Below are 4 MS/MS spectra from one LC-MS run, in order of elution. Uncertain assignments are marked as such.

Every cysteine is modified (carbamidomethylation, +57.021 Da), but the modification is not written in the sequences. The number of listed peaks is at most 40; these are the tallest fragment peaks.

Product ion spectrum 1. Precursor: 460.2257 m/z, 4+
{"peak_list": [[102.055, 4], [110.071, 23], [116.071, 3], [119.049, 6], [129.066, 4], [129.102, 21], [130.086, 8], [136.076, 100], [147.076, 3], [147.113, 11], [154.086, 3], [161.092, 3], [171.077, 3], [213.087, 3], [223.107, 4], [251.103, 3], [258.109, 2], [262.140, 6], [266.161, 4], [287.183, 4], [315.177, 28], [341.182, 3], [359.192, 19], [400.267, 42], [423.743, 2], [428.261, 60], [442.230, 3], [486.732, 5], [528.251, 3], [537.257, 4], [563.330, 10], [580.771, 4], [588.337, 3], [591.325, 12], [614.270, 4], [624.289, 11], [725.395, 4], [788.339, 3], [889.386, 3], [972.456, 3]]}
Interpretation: RTGIYSSTSCHKTPDK
How sure: confident, 99%
Chemical formula: C76H124N24O27S
Ion assignments: imm Y (136.076), b4 (428.261), a4 (400.267), b3 (315.177), imm H (110.071), y1-H2O (129.102), y3 (359.192), b5 (591.325), y1 (147.113), y11²⁺ (624.289), a5 (563.330), y1-NH3 (130.086), y2 (262.140), y8²⁺ (486.732), y9²⁺ (537.257), y10²⁺ (580.771), int(HK) (266.161), y6 (725.395), int(YS-CO) (223.107), a3 (287.183), y3-H2O (341.182), int(PD) (213.087), y8 (972.456), y4-H2O (442.230), y5 (588.337), int(YS) (251.103), y9-H2O²⁺ (528.251)

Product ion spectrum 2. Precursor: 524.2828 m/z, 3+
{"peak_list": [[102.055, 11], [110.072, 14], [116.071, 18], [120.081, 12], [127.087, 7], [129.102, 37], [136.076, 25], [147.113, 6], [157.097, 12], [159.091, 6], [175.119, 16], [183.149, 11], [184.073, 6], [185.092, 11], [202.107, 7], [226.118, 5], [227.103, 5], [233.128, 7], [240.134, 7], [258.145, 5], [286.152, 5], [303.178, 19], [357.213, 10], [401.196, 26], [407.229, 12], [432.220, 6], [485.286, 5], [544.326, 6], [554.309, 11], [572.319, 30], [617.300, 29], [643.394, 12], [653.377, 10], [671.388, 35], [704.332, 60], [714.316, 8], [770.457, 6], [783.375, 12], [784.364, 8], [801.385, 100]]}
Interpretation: KWASVVVPSGQEQR
How sure: confident, 99%
Chemical formula: C69H111N21O21
Ion assignments: y7 (801.385), y6 (704.332), b6 (671.388), b5 (572.319), y5 (617.300), y7²⁺ (401.196), y2 (303.178), y1 (175.119), a6 (643.394), int(PS-CO) (157.097), y7-H2O (783.375), imm E (102.055), b5-H2O (554.309), int(PS) (185.092), b6-H2O (653.377), int(ASVV) (357.213), y7-NH3 (784.364), int(ASV-H2O) (240.134), a5 (544.326), b7 (770.457), y3 (432.220), imm W (159.091), int(ASV) (258.145), y2-NH3 (286.152)

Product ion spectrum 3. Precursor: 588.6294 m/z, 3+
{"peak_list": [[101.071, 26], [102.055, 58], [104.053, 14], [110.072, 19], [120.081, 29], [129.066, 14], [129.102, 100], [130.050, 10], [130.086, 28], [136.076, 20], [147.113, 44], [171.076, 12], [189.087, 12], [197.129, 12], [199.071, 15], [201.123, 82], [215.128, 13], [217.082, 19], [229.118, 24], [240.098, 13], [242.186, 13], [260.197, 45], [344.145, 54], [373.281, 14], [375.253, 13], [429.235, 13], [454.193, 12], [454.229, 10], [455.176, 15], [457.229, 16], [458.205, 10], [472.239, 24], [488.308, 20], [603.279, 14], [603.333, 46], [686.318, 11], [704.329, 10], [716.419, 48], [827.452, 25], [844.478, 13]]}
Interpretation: DLKDMTSEQLDDILK
How sure: confident, 99%
Chemical formula: C74H126N18O29S
Ion assignments: y1-H2O (129.102), a2 (201.123), imm E (102.055), int(LDD) (344.145), y6 (716.419), y5 (603.333), y2 (260.197), y1 (147.113), y1-NH3 (130.086), imm Q (101.071), y7-NH3 (827.452), b4 (472.239), b2 (229.118), y4 (488.308), int(SE) (217.082), int(LDDI) (457.229), int(SE-H2O) (199.071), imm M (104.053), b5 (603.279), y3 (373.281), y2-H2O (242.186), y7 (844.478), int(TS) (189.087), int(TS-H2O) (171.076), b6-H2O (686.318), b6 (704.329), b4-H2O (454.229)

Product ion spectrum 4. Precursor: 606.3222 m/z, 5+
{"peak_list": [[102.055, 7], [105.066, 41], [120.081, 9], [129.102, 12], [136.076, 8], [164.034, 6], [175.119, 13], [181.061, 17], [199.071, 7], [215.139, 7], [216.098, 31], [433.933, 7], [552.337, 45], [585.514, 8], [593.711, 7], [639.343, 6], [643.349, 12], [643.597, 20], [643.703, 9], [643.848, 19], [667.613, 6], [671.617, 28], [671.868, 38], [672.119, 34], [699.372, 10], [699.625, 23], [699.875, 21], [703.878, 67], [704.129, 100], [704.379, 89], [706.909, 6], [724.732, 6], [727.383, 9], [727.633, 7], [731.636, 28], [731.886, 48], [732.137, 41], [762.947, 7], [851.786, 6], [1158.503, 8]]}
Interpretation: SQELNERNEASDLLERLREEVTKLR
How sure: tentative, 60%
Ion assignments: y13³⁺ (552.337), b2 (216.098), y1 (175.119), b2-NH3 (199.071), y10³⁺ (433.933), y12-NH3²⁺ (762.947), imm E (102.055)

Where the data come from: This one is from Homo sapiens. Fragmentation | HCD.